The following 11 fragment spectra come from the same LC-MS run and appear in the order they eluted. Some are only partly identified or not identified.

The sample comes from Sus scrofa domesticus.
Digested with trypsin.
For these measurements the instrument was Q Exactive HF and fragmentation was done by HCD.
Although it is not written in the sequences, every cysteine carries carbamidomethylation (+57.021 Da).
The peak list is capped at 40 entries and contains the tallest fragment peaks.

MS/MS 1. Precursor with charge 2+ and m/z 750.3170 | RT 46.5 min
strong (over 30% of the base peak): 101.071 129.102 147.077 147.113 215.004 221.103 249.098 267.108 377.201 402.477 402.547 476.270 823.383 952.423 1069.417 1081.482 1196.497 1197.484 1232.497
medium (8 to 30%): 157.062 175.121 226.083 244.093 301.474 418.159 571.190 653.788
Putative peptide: SSQDEESMEVTEK isolated at M+1, very high, 99%
Peaks accounted for: 147.113 = y1; 377.201 = y3; 476.270 = y4; 823.383 = y7; 952.423 = y8; 1081.482 = y9; 1196.497 = y10; 418.159 = b4; 129.102 = y1-H2O; 653.788 = y11-H2O 2+; 157.062 = b2-H2O; 147.077 = a2; 244.093 = internal QD; 101.071 = imm Q

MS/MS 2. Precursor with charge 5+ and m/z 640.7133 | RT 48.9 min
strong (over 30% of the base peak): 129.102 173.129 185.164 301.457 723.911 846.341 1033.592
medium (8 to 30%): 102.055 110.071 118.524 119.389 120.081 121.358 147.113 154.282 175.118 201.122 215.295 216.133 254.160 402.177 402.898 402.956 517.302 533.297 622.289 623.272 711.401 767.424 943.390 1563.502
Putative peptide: SLENETSNKEEDCQSPTSKPPKPEQPLK isolated at M+2, low, 55%
Peaks accounted for: 147.113 = y1; 711.401 = y6; 1033.592 = y9; 517.302 = y9 2+; 723.911 = y13 2+; 767.424 = y14 2+; 201.122 = b2; 129.102 = y1-H2O; 173.129 = a2; 102.055 = imm E

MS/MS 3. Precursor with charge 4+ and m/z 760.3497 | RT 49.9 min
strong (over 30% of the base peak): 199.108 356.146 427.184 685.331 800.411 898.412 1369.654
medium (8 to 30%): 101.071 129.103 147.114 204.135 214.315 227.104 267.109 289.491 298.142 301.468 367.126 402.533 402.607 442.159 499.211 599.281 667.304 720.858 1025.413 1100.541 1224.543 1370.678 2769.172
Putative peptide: QGSKDPAEGDGAQPEEAPGDGDKPEEIQGK isolated at M+2, low, 60%
Peaks accounted for: 147.114 = y1; 204.135 = y2; 800.411 = y7; 1100.541 = y10; 1369.654 = y13; 685.331 = y13 2+; 720.858 = y14 2+; 898.412 = y17 2+; 599.281 = y17 3+; 129.103 = y1-H2O; 499.211 = b5-NH3; 298.142 = b6-H2O 2+; 667.304 = b7-NH3; 427.184 = b9-NH3 2+; 1025.413 = b11-NH3; 101.071 = a1; 199.108 = internal PE-CO; 227.104 = internal PE; 356.146 = internal PEE

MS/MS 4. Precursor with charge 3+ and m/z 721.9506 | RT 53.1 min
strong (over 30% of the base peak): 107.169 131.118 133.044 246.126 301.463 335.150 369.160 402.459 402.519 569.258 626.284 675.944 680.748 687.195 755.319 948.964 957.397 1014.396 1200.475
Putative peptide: LCN[Deamidated]GIQDCADGSDEGPHCR isolated at M+2, high, 85%
Peaks accounted for: 335.150 = y2; 569.258 = y4; 626.284 = y5; 755.319 = y6; 957.397 = y8; 1014.396 = y9; 1200.475 = y11; 680.748 = y12 2+; 369.160 = y6-H2O 2+; 246.126 = a2; 133.044 = imm C(cam)

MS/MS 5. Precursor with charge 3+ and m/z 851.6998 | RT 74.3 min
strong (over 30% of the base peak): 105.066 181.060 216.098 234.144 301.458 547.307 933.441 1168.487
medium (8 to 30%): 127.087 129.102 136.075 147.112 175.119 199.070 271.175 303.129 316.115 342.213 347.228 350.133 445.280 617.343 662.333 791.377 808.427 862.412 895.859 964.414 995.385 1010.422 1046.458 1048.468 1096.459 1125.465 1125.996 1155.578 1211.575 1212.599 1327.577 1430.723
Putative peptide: SQSGTYGCRVEDYDAAEDAELSK isolated at M+2, very high, 99%
Peaks accounted for: 147.112 = y1; 234.144 = y2; 347.228 = y3; 547.307 = y5; 662.333 = y6; 791.377 = y7; 862.412 = y8; 933.441 = y9; 1048.468 = y10; 964.414 = y17 2+; 1096.459 = y19 2+; 1168.487 = y21 2+; 216.098 = b2; 303.129 = b3; 129.102 = y1-H2O; 199.070 = b2-NH3; 316.115 = internal AED; 350.133 = internal YDA; 136.075 = imm Y

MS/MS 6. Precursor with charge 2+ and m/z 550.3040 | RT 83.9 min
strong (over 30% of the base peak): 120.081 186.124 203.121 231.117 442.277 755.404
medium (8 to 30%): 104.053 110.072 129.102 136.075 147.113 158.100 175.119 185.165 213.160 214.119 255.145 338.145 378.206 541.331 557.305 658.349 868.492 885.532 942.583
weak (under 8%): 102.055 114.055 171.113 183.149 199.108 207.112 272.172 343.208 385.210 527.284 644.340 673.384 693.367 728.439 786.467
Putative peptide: MVLPTDVAPR isolated at M+1, very high, 99%
Peaks accounted for: 175.119 = y1; 272.172 = y2; 343.208 = y3; 442.277 = y4; 557.305 = y5; 658.349 = y6; 755.404 = y7; 378.206 = y7 2+; 868.492 = y8; 231.117 = b2; 255.145 = y2-NH3; 203.121 = a2; 171.113 = internal VA; 185.165 = internal VL-CO; 199.108 = internal PT; 213.160 = internal VL; 104.053 = imm M

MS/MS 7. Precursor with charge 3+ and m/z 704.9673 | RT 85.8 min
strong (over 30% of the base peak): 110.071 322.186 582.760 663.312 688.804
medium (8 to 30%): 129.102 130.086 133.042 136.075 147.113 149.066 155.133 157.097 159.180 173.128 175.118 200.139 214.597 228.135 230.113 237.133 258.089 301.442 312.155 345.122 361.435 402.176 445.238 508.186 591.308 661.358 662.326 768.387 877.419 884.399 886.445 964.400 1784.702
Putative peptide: SPCYIDPDCDLDVACRR isolated at M+1, very high, 99%
Peaks accounted for: 175.118 = y1; 661.358 = y5; 445.238 = y7 2+; 582.760 = y9 2+; 688.804 = y11 2+; 884.399 = y14 2+; 964.400 = y15 2+; 345.122 = b3; 508.186 = b4; 157.097 = a2; 133.042 = imm C(cam); 136.075 = imm Y

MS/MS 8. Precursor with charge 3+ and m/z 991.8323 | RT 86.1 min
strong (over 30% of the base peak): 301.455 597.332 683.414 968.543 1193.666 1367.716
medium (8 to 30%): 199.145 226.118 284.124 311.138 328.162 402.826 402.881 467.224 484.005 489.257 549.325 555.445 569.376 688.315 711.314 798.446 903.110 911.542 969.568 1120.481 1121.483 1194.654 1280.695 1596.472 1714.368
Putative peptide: QAQGVQQSHSSPGEIASSPQGLDNPALLR isolated at M+1, high, 90%
Peaks accounted for: 569.376 = y5; 683.414 = y6; 798.446 = y7; 911.542 = y8; 968.543 = y9; 1193.666 = y11; 597.332 = y11 2+; 1280.695 = y12; 1367.716 = y13; 328.162 = b3; 711.314 = b14 2+; 311.138 = b3-NH3; 467.224 = b5-NH3; 1121.483 = b11-NH3; 226.118 = internal PQ; 284.124 = internal PGE

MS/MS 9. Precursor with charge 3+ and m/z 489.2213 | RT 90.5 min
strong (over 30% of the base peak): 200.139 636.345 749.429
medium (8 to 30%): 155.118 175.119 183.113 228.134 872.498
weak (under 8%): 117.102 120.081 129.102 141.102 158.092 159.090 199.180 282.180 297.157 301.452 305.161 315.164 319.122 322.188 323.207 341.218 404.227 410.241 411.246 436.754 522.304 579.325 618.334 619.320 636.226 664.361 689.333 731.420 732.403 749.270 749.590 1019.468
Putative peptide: VCWGSWYDHVR isolated at M+1, low, 60%
Peaks accounted for: 175.119 = y1; 411.246 = y3; 689.333 = y5; 1019.468 = y8; 158.092 = y1-NH3; 159.090 = imm W

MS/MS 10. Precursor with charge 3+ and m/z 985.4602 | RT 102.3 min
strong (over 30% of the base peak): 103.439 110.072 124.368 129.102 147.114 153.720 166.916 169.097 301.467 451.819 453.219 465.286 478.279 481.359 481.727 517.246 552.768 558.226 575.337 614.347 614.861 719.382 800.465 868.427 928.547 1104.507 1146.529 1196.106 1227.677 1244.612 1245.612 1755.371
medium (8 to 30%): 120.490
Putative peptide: ERIQPEDMFVCDIDEQDISGPPPHK isolated at M+2, high, 90%
Peaks accounted for: 147.114 = y1; 478.279 = y4; 575.337 = y5; 719.382 = y7; 868.427 = b7; 1146.529 = b9; 1245.612 = b10; 129.102 = y1-H2O; 110.072 = imm H

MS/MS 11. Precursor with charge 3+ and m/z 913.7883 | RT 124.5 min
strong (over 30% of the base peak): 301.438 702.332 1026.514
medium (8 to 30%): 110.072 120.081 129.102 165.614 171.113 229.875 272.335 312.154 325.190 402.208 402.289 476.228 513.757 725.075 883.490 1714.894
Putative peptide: VATPVDWKN[Deamidated]GDSVMVLPNIPEEEAK, low, 60%
Peaks accounted for: 476.228 = y4; 702.332 = y6; 1026.514 = y9; 513.757 = y9 2+; 171.113 = b2; 129.102 = y1-H2O; 312.154 = internal PVD